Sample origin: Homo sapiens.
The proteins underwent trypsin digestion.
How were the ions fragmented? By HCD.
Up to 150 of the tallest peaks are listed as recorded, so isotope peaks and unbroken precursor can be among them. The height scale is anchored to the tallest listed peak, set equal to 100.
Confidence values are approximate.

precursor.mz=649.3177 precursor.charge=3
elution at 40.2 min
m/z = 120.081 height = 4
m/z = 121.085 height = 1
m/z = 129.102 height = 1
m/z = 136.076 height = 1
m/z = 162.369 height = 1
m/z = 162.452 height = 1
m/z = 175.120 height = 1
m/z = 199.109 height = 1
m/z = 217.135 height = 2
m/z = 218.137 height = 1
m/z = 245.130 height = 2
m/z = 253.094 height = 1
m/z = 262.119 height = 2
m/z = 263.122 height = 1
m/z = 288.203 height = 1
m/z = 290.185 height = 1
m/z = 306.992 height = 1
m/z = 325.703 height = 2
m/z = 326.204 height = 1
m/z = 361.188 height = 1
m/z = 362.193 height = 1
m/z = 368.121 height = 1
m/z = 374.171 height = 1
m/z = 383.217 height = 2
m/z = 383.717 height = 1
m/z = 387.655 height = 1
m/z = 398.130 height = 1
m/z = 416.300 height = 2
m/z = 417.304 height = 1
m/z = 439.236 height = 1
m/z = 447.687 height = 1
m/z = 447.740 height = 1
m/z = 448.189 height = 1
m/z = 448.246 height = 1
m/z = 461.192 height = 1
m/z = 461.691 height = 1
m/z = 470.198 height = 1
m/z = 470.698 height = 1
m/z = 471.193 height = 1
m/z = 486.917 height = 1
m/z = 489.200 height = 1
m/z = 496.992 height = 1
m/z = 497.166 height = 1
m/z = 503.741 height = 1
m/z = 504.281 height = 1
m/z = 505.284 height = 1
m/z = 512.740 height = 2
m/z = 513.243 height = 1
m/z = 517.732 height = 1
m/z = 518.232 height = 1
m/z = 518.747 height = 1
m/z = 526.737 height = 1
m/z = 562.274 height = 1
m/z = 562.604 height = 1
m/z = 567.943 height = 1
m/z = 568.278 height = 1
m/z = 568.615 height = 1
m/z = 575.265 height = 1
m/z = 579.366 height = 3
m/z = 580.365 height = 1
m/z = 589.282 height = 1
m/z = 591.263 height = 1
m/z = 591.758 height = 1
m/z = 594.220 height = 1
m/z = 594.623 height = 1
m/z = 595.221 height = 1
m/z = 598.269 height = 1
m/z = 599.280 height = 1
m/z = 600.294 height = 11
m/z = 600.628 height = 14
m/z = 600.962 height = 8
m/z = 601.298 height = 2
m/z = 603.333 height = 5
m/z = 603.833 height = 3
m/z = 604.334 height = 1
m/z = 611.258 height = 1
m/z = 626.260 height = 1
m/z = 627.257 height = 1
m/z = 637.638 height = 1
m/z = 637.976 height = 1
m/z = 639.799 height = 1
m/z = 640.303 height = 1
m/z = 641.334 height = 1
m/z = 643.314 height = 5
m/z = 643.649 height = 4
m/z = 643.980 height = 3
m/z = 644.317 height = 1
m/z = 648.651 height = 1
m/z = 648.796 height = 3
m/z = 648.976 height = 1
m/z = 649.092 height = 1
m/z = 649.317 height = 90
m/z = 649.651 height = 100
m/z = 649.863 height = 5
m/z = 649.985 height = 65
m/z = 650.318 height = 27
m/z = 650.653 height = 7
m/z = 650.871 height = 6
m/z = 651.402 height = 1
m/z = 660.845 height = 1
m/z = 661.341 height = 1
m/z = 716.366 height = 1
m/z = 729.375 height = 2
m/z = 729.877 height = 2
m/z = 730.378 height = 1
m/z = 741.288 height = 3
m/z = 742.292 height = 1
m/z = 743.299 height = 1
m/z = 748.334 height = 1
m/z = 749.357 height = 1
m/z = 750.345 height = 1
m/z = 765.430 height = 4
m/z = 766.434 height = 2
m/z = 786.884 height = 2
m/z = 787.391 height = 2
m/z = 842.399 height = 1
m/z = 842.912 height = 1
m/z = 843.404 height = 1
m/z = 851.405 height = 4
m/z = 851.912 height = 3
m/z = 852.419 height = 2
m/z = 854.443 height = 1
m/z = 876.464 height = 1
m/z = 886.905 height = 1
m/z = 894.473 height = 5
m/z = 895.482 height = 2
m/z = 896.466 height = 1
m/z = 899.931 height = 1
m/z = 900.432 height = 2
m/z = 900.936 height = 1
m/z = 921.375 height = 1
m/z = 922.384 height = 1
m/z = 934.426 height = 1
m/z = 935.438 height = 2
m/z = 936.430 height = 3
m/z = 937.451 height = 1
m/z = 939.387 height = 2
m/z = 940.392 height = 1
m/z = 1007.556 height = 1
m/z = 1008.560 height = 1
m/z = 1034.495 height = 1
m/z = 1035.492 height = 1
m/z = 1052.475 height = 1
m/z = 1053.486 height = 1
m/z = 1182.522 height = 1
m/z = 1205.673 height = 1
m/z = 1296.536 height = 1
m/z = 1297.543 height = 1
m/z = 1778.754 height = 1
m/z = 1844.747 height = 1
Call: FPEDHDPTIEDAYKIR, firm
Modified residues: none
Elemental formula: C87H128N22O29
Mass error: +4.9 ppm
Share of listed intensity explained: 88%
Bond coverage: 14 of 15
Organism: Homo sapiens
Measured neutral mass: 1944.931 Da
Explained peaks:
120.081 immonium F
121.085 immonium F 13C
136.076 immonium Y
175.120 y1
199.109 PT internal
217.135 a2
218.137 a2 13C
245.130 b2
253.094 DH internal
288.203 y2
290.185 y4²⁺
325.703 y5²⁺
326.204 y5²⁺ 13C
368.121 DHD internal
374.171 b3
383.217 y6²⁺
383.717 y6²⁺ 13C
416.300 y3
417.304 y3 13C
447.740 y7²⁺
448.246 y7²⁺ 13C
461.192 b8-H2O²⁺
461.691 b8-H2O²⁺ 13C
470.198 b8²⁺
470.698 b8²⁺ 13C
471.193 b4-H2O
489.200 b4
497.166 EDHD internal
504.281 y8²⁺
517.732 b9-H2O²⁺
518.232 b9-H2O²⁺ 13C
526.737 b9²⁺
567.943 y14³⁺
568.278 y14³⁺ 13C
568.615 y14³⁺ 13C2
579.366 y4
580.365 y4 13C
591.263 b10²⁺
594.220 PEDHD internal
595.221 PEDHD internal 13C
598.269 a5
600.294 y15³⁺
600.628 y15³⁺ 13C
600.962 y15³⁺ 13C2
601.298 y15³⁺ 13C3
603.333 y10²⁺
603.833 y10²⁺ 13C
604.334 y10²⁺ 13C2
626.260 b5
643.314 p-H2O³⁺
643.649 p-H2O³⁺ 13C
643.980 p-H2O³⁺ 13C2
644.317 p-H2O³⁺ 13C3
649.317 p³⁺
649.651 p³⁺ 13C
649.985 p³⁺ 13C2
650.318 p³⁺ 13C3
660.845 y11²⁺
661.341 y11²⁺ 13C
729.375 y12²⁺
729.877 y12²⁺ 13C
730.378 y12²⁺ 13C2
741.288 b6
742.292 b6 13C
743.299 b6 13C2
765.430 y6
766.434 y6 13C
786.884 y13²⁺
787.391 y13²⁺ 13C
842.399 y14-H2O²⁺
851.405 y14²⁺
851.912 y14²⁺ 13C
852.419 y14²⁺ 13C2
876.464 y7-H2O
894.473 y7
895.482 y7 13C
899.931 y15²⁺
900.432 y15²⁺ 13C
900.936 y15²⁺ 13C2
921.375 b8-H2O
922.384 b8-H2O 13C
939.387 b8
940.392 b8 13C
1007.556 y8
1008.560 y8 13C
1052.475 b9
1053.486 b9 13C
1296.536 b11
1297.543 b11 13C